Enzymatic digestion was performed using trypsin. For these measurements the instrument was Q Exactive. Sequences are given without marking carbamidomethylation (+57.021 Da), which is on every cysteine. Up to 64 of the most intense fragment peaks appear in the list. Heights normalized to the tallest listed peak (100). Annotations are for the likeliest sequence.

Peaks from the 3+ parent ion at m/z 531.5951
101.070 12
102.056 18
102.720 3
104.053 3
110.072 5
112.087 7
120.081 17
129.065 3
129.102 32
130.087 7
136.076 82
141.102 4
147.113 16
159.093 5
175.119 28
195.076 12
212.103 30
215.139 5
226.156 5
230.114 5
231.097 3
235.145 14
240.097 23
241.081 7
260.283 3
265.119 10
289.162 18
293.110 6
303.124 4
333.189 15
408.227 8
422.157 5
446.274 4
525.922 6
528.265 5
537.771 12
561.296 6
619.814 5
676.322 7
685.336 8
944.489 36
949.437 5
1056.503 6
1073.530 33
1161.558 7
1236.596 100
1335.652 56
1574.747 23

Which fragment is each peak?
175.119 y1, 289.162 y2, 408.227 y6++, 944.489 y7, 1073.530 y8, 1236.596 y9, 1335.652 y10, 685.336 y5-NH3, 1056.503 y8-NH3, 528.265 y8-H2O++, 240.097 b2-H2O, 241.081 b2-NH3, 101.070 a1, 230.114 a2, 525.922 p-NH3+++, 422.157 int. YEE, 102.056 immonium E, 112.087 immonium R-NH3, 136.076 immonium Y

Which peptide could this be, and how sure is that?
QEVYEEIQRENR, probability 99%

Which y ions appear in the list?
y1, y2, y6, y7, y8, y9 and y10.

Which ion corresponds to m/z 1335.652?
The annotation at m/z 1335.652 is y10, which stands for the last 10 residues (VYEEIQRENR), charge 1+.

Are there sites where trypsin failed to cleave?
Missed cleavages: 1; C-terminal to R9.

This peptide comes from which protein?
Translational regulator CsrA (csrA, A0A0B7GY67, Treponema phagedenis), residues 45 to 56.